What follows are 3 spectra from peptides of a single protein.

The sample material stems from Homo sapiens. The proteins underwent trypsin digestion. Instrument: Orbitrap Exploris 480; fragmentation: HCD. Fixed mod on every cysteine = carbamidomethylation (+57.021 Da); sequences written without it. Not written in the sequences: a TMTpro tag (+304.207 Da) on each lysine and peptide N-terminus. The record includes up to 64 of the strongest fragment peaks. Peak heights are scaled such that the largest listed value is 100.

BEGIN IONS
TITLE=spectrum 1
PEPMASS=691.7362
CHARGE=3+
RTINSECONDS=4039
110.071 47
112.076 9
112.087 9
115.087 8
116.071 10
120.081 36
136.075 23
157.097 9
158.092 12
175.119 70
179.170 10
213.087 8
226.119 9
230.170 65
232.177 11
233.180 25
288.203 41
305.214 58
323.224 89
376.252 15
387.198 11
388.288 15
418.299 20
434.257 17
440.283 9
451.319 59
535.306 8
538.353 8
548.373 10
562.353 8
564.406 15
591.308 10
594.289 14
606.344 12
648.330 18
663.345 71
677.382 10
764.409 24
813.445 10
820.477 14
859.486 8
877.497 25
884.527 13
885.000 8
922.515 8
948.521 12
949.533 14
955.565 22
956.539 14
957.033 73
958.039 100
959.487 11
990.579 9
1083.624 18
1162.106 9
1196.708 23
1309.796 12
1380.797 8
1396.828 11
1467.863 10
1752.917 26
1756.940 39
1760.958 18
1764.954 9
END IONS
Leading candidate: ETAASLLQAGYKGR (prob. 99%)
Interpreted peaks:
ion	m/z
R-NH3 immonium	112.087
Y immonium	136.075
y1-NH3	158.092
y1	175.119
cleaved tag	305.214
b1	434.257
b2	535.306
b3	606.344
b4	677.382
b5	764.409
y13++	820.477
b6-H2O	859.486
b6	877.497
y5	884.527
y6	955.565
b7	990.579
y7	1083.624
y8	1196.708
y9	1309.796
y10	1396.828
y11	1467.863

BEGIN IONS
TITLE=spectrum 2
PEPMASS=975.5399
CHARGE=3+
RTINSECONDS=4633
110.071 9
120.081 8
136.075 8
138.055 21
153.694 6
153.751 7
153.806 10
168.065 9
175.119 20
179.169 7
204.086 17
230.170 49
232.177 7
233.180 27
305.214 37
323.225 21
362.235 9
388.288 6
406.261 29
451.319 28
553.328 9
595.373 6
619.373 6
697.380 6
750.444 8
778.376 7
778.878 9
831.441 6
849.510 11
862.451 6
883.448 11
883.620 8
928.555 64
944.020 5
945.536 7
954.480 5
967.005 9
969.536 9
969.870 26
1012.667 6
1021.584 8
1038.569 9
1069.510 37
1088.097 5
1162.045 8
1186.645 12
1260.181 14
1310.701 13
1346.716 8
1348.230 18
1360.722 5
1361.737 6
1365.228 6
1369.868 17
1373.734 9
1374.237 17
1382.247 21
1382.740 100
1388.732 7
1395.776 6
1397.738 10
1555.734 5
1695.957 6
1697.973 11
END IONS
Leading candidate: TFGSGEADCGLRPLFEKK (prob. 99%)
Interpreted peaks:
ion	m/z
F immonium	120.081
cleaved tag	305.214
b1	406.261
y1	451.319
b2	553.328
b4	697.380
b12++	778.376
b12++ isotope	778.878
b6	883.448
y2	883.620
y10++	928.555
b7	954.480
p-H2O+++	969.536
p-NH3+++	969.870
y3	1012.667
y12++	1021.584
b8	1069.510
y16++	1186.645
y17++	1260.181
y6	1369.868
b12	1555.734

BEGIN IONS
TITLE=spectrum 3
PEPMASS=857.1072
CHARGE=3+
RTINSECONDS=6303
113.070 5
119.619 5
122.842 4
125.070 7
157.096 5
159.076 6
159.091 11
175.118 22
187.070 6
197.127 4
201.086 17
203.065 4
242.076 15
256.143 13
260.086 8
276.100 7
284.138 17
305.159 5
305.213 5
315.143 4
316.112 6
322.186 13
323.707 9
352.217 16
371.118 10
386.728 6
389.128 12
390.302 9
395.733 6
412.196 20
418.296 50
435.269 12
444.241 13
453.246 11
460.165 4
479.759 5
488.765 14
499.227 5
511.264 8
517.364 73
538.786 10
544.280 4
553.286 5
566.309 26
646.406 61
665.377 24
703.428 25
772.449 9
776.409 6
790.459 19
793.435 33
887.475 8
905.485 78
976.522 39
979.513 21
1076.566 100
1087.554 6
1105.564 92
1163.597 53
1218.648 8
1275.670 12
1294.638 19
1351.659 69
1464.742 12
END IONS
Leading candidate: IVEGSDAEIGMSPWQVMLFR (prob. 99%)
Interpreted peaks:
ion	m/z
int. EG-CO	159.076
W immonium	159.091
y1	175.118
int. EG	187.070
int. AE	201.086
int. SD	203.065
int. GSD-H2O	242.076
int. PW-CO	256.143
int. GSD	260.086
int. GMS	276.100
int. PW	284.138
y2-NH3	305.159
cleaved tag	305.213
int. WQ	315.143
int. DAE	316.112
y2	322.186
int. EGSD	389.128
a1	390.302
int. PWQ	412.196
b1	418.296
y3	435.269
int. SPWQ	499.227
int. PWQV	511.264
b2	517.364
y8++	538.786
y4	566.309
b3	646.406
y5	665.377
b4	703.428
b5-H2O	772.449
y6-NH3	776.409
b5	790.459
y6	793.435
b6-H2O	887.475
b6	905.485
b7	976.522
y7	979.513
y8	1076.566
b8-H2O	1087.554
b8	1105.564
y9	1163.597
b9	1218.648
b10	1275.670
y10	1294.638
y11	1351.659
y12	1464.742

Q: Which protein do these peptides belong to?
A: Prothrombin (F2, P00734).

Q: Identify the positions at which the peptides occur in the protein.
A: TFGSGEADCGLRPLFEKK (328-345), IVEGSDAEIGMSPWQVMLFR (364-383), ETAASLLQAGYKGR (487-500).

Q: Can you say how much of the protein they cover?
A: Covered: 52 of 622 residues = 8%.